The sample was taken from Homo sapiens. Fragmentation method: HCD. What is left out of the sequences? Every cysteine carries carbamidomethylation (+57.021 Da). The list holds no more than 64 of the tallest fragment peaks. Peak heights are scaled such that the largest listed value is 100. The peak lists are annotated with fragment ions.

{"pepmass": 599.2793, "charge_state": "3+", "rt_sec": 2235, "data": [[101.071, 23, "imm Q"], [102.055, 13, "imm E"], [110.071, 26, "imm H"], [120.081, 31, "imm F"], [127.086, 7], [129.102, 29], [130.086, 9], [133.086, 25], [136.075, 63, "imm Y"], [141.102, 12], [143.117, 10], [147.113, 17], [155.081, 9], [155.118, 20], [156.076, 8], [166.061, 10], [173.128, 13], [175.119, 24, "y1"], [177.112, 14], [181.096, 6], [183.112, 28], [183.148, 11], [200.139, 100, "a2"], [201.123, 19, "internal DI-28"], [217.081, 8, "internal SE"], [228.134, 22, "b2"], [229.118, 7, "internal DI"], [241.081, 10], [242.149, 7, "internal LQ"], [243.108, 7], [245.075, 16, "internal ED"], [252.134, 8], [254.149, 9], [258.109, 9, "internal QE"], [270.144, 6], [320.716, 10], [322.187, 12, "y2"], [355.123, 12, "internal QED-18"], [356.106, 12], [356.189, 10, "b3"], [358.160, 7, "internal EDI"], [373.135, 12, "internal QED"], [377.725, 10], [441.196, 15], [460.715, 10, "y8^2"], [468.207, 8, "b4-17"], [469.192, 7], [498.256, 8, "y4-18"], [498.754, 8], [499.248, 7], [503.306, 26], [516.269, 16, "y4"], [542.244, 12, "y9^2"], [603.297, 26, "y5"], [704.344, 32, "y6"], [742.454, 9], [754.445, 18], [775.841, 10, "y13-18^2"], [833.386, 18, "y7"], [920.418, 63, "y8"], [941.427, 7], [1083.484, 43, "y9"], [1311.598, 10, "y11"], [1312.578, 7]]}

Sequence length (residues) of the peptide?
Residue count: 15.

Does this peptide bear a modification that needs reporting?
No, none.

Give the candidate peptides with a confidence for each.
NLQEDIYSETSGHFR
Chance of being right: 0.99

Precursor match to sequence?
The error is -0.7 ppm relative to the theoretical m/z of 599.2797.

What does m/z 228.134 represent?
The peak at m/z 228.134 is b2: the first 2 residues (NL), charge 1+.

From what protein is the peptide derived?
Annexin A10 (ANXA10, Q9UJ72), residues 138 to 152.

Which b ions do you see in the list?
b2 and b3.